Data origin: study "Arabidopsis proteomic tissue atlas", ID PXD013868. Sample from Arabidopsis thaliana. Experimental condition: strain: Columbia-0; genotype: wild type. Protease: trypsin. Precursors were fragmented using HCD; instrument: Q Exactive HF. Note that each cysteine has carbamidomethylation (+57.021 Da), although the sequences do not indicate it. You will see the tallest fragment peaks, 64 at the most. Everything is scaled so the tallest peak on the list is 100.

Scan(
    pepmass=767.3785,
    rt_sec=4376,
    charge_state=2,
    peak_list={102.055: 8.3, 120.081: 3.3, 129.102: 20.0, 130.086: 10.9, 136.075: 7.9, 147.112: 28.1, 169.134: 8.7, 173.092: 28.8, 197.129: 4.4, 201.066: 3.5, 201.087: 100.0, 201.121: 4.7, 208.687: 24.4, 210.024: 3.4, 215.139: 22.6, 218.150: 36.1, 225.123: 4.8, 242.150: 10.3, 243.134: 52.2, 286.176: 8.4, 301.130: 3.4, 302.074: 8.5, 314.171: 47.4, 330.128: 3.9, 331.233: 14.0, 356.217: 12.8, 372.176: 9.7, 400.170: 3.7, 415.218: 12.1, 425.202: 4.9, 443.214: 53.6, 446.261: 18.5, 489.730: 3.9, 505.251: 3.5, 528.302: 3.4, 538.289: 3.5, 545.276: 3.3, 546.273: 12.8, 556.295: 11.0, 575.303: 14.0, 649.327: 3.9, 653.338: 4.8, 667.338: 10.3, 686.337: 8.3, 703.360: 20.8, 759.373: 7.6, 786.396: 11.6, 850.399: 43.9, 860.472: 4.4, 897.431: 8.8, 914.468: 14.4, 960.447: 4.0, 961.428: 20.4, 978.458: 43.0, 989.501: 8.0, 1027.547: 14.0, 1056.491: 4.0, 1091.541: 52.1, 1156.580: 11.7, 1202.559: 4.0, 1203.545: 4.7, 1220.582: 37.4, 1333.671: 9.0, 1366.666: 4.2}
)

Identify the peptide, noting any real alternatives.
AEIELQM(ox)QEDIAK (almost certain, 99%)

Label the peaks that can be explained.
y1 = 147.112, y2 = 218.150, y3 = 331.233, y4 = 446.261, y5 = 575.303, y6 = 703.360, y7 = 850.399, y8 = 978.458, y8²⁺ = 489.730, y9 = 1091.541, y9²⁺ = 546.273, y10 = 1220.582, y11 = 1333.671, y11²⁺ = 667.338, b2 = 201.087, b3 = 314.171, b4 = 443.214, b5 = 556.295, y1-H2O = 129.102, y1-NH3 = 130.086, y2-NH3 = 201.121, y6-NH3 = 686.337, y7-CH4SO = 786.396, y8-H2O = 960.447, y8-NH3 = 961.428, y9-CH4SO = 1027.547, y10-CH4SO = 1156.580, y10-H2O = 1202.559, y10-NH3 = 1203.545, b4-H2O = 425.202, b5-H2O = 538.289, a2 = 173.092, a3 = 286.176, a4 = 415.218, a5 = 528.302, int(EI-CO) = 215.139, int(EI-H2O) = 225.123, int(LQ) = 242.150, int(EI) = 243.134, int(IEL) = 356.217, int(EIE) = 372.176, imm. E = 102.055

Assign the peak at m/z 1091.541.
The ion y9 accounts for m/z 1091.541: the last 9 residues (LQMQEDIAK), charge 1+.

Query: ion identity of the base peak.
m/z 201.087, ion b2, the first 2 residues (AE), charge 1+.

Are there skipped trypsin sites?
None.